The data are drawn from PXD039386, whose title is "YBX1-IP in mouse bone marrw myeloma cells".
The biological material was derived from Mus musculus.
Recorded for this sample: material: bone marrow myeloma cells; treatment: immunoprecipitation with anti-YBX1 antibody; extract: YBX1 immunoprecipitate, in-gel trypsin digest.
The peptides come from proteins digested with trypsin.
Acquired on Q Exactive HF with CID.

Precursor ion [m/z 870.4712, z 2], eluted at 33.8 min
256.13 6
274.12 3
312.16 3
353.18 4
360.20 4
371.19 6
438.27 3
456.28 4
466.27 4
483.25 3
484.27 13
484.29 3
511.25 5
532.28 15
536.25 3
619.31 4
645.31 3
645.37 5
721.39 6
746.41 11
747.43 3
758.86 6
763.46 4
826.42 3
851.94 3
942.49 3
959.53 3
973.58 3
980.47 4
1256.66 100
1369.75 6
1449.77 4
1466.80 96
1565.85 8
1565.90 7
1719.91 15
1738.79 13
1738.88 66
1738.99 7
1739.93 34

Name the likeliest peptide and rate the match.
1. SSVPLPAENVTITAGQR - confident, 99%

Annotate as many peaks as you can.
1256.66 [y12] | 1466.80 [y14] | 1739.93 [p] | 532.28 [y5] | 484.27 [b5] | 746.41 [y7] | 1565.85 [y15] | 1369.75 [y13] | 371.19 [b4] | 256.13 [b3-H2O] | 645.37 [y6] | 511.25 [PAENV internal] | 466.27 [b5-H2O] | 1449.77 [y14-NH3] | 360.20 [y3] | 353.18 [b4-H2O] | 456.28 [a5] | 942.49 [y9-NH3] | 959.53 [y9]

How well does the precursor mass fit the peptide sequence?
The theoretical m/z is 870.4680, which gives an error of +3.7 ppm.

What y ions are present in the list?
y3, y5, y6, y7, y9, y12, y13, y14 and y15.

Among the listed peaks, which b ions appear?
b4 and b5.

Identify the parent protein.
Ubiquitin-associated protein 2-like (Ubap2l, Q80X50), residues 285 to 301 (not unique: other genes encoding it, 1).